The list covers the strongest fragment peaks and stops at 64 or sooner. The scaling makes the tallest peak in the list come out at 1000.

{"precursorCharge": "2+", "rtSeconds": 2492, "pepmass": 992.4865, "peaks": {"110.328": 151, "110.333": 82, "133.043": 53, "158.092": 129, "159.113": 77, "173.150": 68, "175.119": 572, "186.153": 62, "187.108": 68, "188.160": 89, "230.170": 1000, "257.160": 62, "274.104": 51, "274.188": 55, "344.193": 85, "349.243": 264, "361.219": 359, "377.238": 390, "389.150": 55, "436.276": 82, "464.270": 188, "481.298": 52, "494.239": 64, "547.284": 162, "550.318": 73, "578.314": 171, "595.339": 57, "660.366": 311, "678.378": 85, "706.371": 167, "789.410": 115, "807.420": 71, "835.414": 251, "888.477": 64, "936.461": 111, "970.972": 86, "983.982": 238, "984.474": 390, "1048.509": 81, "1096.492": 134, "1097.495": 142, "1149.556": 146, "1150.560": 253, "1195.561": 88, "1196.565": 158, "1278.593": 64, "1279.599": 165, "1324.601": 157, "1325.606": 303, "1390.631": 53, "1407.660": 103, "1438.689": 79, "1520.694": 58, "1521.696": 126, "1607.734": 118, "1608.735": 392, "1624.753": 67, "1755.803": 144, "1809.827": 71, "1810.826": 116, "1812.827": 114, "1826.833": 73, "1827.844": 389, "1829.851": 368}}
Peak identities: 175.119 -> y1 +R, 274.188 -> y2 +V, 361.219 -> y3 +S, 547.284 -> y5 +GE, 660.366 -> y6 +I, 789.410 -> y7 +E, 888.477 -> y8 +V, 1048.509 -> y9 +C[Carbamidomethyl], 1149.556 -> y10 +T, 1278.593 -> y11 +E, 1520.694 -> y13 +NQ, 1607.734 -> y14 +S, 377.238 -> b1 +[TMT6plex]-F, 464.270 -> b2 +S, 578.314 -> b3 +N, 706.371 -> b4 +Q, 835.414 -> b5 +E, 936.461 -> b6 +T, 1096.492 -> b7 +C[Carbamidomethyl], 1195.561 -> b8 +V, 1324.601 -> b9 +E, 158.092 -> y1-NH3, 257.160 -> y2-NH3, 344.193 -> y3-NH3, 349.243 -> a1, 436.276 -> a2, 550.318 -> a3, 678.378 -> a4, 807.420 -> a5, 159.113 -> internal-SV-CO, 187.108 -> internal-SV, 274.104 -> internal-GES, 389.150 -> internal-C[Carbamidomethyl]VE, 133.043 -> imm. C(cam), 230.170 -> tag ion, 1097.495 -> b7 M+1
Candidate peptides:
- [TMT6plex]-FSNQETC[Carbamidomethyl]VEIGESVR (confident)
Calculated mass: 1982.9570 Da
Error: +0.7 ppm
Intensity explained: 58%
Bonds covered: 13 of 14
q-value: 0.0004

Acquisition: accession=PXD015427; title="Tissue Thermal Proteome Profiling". The sample originates from Rattus norvegicus. The digestion used trypsin. Tandem mass spectra were obtained on Q Exactive by means of HCD fragmentation.